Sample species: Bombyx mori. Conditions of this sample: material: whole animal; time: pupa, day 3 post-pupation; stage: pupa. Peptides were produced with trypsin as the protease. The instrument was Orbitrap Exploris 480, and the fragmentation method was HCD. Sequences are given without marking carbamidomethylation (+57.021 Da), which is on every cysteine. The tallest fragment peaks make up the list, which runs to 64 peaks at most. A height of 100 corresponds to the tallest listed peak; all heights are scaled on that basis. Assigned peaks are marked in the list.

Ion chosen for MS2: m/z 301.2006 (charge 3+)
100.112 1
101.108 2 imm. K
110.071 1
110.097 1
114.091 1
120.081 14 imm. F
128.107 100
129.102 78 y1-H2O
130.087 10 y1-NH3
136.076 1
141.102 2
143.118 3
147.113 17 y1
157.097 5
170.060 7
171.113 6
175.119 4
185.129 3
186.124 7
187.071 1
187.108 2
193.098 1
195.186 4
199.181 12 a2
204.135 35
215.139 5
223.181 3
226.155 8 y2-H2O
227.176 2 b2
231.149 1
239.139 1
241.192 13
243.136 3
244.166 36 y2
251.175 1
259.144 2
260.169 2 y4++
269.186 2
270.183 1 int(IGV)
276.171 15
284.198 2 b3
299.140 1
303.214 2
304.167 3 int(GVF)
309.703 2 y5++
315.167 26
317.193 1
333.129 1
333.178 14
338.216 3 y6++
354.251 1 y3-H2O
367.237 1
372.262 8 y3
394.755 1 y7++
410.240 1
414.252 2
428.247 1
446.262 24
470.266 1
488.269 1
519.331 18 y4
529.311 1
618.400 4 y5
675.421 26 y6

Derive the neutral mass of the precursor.
Computed: 900.580 Da. Method: (m/z − 1.00728) × 3.

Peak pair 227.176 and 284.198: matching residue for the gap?
The interval measures 57.022 and matches glycine (G), residue mass 57.021.

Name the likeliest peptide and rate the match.
IIGVFKPK
P(correct): 0.99

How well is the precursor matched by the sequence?
Error in ppm: +0.3 (calculated m/z 301.2005).

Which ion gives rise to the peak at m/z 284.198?
m/z 284.198 is identified as b3, representing the first 3 residues (IIG), charge 1+.

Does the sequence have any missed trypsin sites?
Count: 0.

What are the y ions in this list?
y1, y2, y3, y4, y5, y6 and y7.